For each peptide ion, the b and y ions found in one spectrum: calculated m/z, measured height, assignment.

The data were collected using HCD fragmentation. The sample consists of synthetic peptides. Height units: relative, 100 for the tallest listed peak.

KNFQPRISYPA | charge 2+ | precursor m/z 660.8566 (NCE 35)
187.108 Th / 100 y2+,
243.145 Th / 8 b2+,
350.171 Th / 6 y3+,
386.217 Th / 3 b6++,
390.214 Th / 3 b3+,
442.759 Th / 1 b7++,
486.275 Th / 6 b8++,
518.272 Th / 3 b4+,
567.806 Th / 4 b9++,
616.333 Th / 3 b10++,
706.388 Th / 3 y6+,
771.426 Th / 3 b6+,
803.441 Th / 51 y7+,
884.510 Th / 1 b7+,
931.500 Th / 16 y8+,
971.542 Th / 7 b8+,
1078.568 Th / 37 y9+,
1134.605 Th / 19 b9+,
1192.611 Th / 37 y10+

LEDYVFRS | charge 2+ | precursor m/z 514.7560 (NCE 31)
106.050 Th / 2 y1+,
243.134 Th / 33 b2+,
262.151 Th / 5 y2+,
358.161 Th / 17 b3+,
409.219 Th / 22 y3+,
508.288 Th / 22 y4+,
521.224 Th / 2 b4+,
671.351 Th / 31 y5+,
786.378 Th / 100 y6+,
915.421 Th / 32 y7+

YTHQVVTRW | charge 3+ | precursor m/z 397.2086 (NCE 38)
205.097 Th / 21 y1+,
265.118 Th / 1 b2+,
265.622 Th / 3 b4++,
361.198 Th / 14 y2+,
402.177 Th / 29 b3+,
462.246 Th / 100 y3+,
463.254 Th / 33 y7++,
530.236 Th / 20 b4+,
561.314 Th / 67 y4+,
629.304 Th / 8 b5+,
660.383 Th / 44 y5+,
788.441 Th / 69 y6+

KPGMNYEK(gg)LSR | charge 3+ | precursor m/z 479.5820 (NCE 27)
175.119 Th / 15 y1+,
226.155 Th / 9 b2+,
262.151 Th / 56 y2+,
309.190 Th / 21 y4++,
346.165 Th / 3 b6++,
373.711 Th / 5 y5++,
375.235 Th / 100 y3+,
410.687 Th / 5 b7++,
414.217 Th / 11 b4+,
455.243 Th / 29 y6++,
528.260 Th / 43 b5+,
531.755 Th / 16 b8++,
577.785 Th / 4 y8++,
588.297 Th / 13 b9++,
606.296 Th / 8 y9++,
617.373 Th / 95 y4+,
654.822 Th / 93 y10++,
691.323 Th / 45 b6+,
746.416 Th / 32 y5+,
820.366 Th / 31 b7+,
909.479 Th / 10 y6+,
1023.522 Th / 6 y7+,
1062.504 Th / 3 b8+,
1154.562 Th / 3 y8+,
1211.584 Th / 4 y9+

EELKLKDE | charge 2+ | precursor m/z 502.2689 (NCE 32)
148.060 Th / 50 y1+,
259.092 Th / 80 b2+,
263.087 Th / 67 y2+,
316.684 Th / 14 y5++,
372.177 Th / 8 b3+,
373.226 Th / 47 y6++,
391.182 Th / 81 y3+,
428.742 Th / 70 b7++,
437.748 Th / 16 y7++,
504.266 Th / 97 y4+,
613.356 Th / 15 b5+,
632.361 Th / 100 y5+,
741.451 Th / 6 b6+,
745.445 Th / 78 y6+,
856.477 Th / 17 b7+,
874.488 Th / 13 y7+

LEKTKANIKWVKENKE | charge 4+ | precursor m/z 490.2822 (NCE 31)
148.060 Th / 20 y1+,
243.134 Th / 40 b2+,
390.198 Th / 16 y3+,
453.586 Th / 8 y11+++,
466.745 Th / 12 y7++,
480.629 Th / 20 b12+++,
513.819 Th / 12 b9++,
519.241 Th / 16 y4+,
523.643 Th / 20 b13+++,
529.967 Th / 28 y13+++,
530.793 Th / 8 y8++,
561.658 Th / 8 b14+++,
572.665 Th / 100 y14+++,
615.679 Th / 80 y15+++,
644.356 Th / 16 y10++,
647.336 Th / 32 y5+,
656.393 Th / 12 b11++,
679.875 Th / 16 y11++,
743.922 Th / 16 y12++,
746.404 Th / 8 y6+,
784.962 Th / 8 b13++,
785.452 Th / 16 b7+,
794.446 Th / 32 y13++,
932.484 Th / 20 y7+